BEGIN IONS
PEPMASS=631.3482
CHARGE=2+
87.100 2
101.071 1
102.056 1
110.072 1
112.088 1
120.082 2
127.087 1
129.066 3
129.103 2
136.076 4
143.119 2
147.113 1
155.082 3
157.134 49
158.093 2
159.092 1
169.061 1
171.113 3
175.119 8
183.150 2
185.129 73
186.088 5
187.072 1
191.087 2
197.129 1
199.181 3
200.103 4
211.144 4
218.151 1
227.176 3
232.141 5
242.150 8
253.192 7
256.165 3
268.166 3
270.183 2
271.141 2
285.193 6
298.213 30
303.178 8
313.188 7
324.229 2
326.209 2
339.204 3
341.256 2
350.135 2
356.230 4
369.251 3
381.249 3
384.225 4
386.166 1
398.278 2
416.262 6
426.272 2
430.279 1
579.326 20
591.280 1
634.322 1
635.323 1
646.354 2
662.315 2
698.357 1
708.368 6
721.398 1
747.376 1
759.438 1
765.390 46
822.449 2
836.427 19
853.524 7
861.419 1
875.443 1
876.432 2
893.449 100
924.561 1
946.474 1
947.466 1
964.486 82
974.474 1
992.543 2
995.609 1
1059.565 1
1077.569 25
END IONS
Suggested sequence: ALLAGAGEYLAGR
Certainty: high
Modified residues: none
Error: -0.6 ppm
Bonds covered: 11 of 12
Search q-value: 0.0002
Source protein: Phosphoenolpyruvate-protein phosphotransferase (ptsI, A0ABY3ZB37)
Protein positions: 111-123
Observed mass: 1260.682 Da
Order taken from the database: A1-L2
Assignments: [(893.45, "y9"), (964.49, "y10"), (185.13, "b2"), (157.13, "a2"), (765.39, "y7"), (298.21, "b3"), (1077.57, "y11"), (579.33, "y5"), (836.43, "y8"), (242.15, "internal LAG"), (303.18, "y3"), (175.12, "y1"), (313.19, "internal LAGA"), (708.37, "y6"), (416.26, "y4"), (232.14, "y2"), (186.09, "internal GAG"), (200.10, "internal AGA"), (136.08, "immonium Y"), (199.18, "internal LL-CO"), (369.25, "b4"), (129.07, "internal AG"), (227.18, "internal LL"), (350.14, "internal GEY"), (398.28, "a5"), (426.27, "b5"), (158.09, "y1-NH3"), (341.26, "a4"), (102.06, "immonium E"), (187.07, "internal GE"), (875.44, "y9-H2O"), (101.07, "internal AG-CO"), (747.38, "y7-H2O"), (169.06, "internal GE-H2O"), (112.09, "immonium R-NH3"), (947.47, "y10-NH3"), (946.47, "y10-H2O"), (1059.57, "y11-H2O")]

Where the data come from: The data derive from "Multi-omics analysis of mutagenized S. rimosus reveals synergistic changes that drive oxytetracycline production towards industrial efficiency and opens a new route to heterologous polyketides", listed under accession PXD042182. In terms of species, the sample is from Streptomyces rimosus subsp. rimosus. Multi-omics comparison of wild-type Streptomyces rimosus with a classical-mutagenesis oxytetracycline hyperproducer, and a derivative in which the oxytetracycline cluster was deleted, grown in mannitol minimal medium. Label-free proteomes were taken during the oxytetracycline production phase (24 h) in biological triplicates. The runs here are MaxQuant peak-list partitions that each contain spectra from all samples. Recorded for this sample: material: cells. Proteins were proteolysed with trypsin. Note that the instrument was Q Exactive HF. Note that fragments of known charge are reported as if singly charged.